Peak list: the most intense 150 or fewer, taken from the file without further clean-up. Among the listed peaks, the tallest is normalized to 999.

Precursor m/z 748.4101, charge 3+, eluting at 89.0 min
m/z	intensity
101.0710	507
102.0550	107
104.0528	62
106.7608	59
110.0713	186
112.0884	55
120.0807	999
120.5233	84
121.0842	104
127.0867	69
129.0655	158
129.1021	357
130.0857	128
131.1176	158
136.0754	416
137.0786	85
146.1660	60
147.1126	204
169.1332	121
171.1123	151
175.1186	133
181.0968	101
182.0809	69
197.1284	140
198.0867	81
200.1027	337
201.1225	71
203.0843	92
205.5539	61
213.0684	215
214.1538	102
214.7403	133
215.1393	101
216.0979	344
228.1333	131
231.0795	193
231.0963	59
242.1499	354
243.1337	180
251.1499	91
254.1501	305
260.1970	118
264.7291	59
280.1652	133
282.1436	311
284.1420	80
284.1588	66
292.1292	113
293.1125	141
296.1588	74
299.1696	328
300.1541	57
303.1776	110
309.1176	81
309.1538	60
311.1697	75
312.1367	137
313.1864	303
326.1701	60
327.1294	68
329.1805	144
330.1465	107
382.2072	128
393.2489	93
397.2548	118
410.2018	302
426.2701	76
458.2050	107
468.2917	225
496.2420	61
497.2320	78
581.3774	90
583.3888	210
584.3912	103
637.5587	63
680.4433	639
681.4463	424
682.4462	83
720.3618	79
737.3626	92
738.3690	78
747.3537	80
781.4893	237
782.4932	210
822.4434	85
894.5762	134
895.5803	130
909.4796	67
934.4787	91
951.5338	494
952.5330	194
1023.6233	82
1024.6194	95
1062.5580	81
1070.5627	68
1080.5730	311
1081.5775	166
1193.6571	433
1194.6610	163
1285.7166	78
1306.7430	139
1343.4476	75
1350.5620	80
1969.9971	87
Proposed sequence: [-17.0265]-QGLQSQIAQILEGGQQLAHLK
Probability correct: 0.99
Formula: C98H163N29O31; Calculated monoisotopic mass: 2242.2070 Da; Matched intensity: 37%; Bond coverage: 12 of 20
Matched peaks:
101.0710: immonium Q
102.0550: immonium E
110.0713: immonium H
129.1021: y1-H2O
130.0857: y1-NH3
147.1126: y1
254.1501: a3
260.1970: y2
282.1436: b3
299.1696: internal GLQ
300.1541: internal LEG
311.1697: internal LQS-H2O
313.1864: internal QIA
329.1805: internal LQS
382.2072: a4
397.2548: y3
410.2018: b4
426.2701: internal IAQI
468.2917: y4
497.2320: b5
581.3774: y5
720.3618: b7-H2O
951.5338: y9
952.5330: y9 isotope
1062.5580: y10-H2O
1080.5730: y10
1081.5775: y10 isotope
1193.6571: y11
1194.6610: y11 isotope
1306.7430: y12

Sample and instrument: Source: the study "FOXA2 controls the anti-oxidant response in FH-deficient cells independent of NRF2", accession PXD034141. The biological source of the sample is Mus musculus. Conditions of this sample: strain: Fh1-/- clone 1 cell line; material: cells; genotype: Fh1 knockout; time: 48 hours culture; extract: RIME immunoprecipitation, on-bead tryptic digest. For digestion, trypsin was used. Fragmentation: HCD; instrument: Q Exactive HF.